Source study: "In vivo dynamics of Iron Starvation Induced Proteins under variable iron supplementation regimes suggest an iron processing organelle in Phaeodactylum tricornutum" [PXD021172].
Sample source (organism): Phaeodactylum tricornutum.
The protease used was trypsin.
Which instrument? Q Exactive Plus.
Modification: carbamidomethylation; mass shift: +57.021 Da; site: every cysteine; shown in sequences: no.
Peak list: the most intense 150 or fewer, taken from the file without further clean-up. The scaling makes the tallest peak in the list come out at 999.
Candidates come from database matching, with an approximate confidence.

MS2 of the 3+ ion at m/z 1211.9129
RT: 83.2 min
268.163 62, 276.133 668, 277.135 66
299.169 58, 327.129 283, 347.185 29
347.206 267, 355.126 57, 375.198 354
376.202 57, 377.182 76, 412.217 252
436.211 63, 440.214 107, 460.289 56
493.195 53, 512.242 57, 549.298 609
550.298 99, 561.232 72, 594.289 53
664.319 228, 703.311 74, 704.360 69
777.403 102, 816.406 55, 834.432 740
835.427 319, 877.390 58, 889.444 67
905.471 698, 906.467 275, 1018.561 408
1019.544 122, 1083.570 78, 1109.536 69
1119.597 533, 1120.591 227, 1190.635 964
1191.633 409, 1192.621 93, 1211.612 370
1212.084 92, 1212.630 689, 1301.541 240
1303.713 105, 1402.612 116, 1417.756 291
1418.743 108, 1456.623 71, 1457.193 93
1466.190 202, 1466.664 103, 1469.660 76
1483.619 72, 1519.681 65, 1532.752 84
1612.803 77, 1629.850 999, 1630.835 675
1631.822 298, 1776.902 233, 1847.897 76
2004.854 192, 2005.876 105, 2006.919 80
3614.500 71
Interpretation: GAFVLDTPGDAHTWGCTAFPDNIATLAGLDLSSSR
Confidence in the match: 90%
Close rivals: none in contention
Chemical formula: C159H241N43O53S
Precursor error: -1.0 ppm
Intensity explained: 64%
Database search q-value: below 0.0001
Protein match: Uncharacterized protein (PHATRDRAFT_43302, B7FRT1)
Location: 47-81
Order taken from the database: G1-F3, L5-T7, P8-A18, P20-D21, S32-R35
Peak assignments: b(3) = 276.133, b(3) isotope = 277.135, int. NIA = 299.169, int. PDN = 327.129, a(4) = 347.206, b(4) = 375.198, b(4) isotope = 376.202, y(4) = 436.211, int. PDNI = 440.214, y(5) = 549.298, y(5) isotope = 550.298, y(6) = 664.319, b(7) = 704.360, y(7) = 777.403, y(8)-18 = 816.406, y(8) = 834.432, y(9) = 905.471, y(9) isotope = 906.467, y(10) = 1018.561, y(11) = 1119.597, y(11) isotope = 1120.591, y(12) = 1190.635, y(12) isotope = 1191.633, y(13) = 1303.713, y(14) = 1417.756, y(28)-17^2+ = 1457.193, y(16)-17 = 1612.803, y(16) = 1629.850, y(17) = 1776.902, b(19) = 2004.854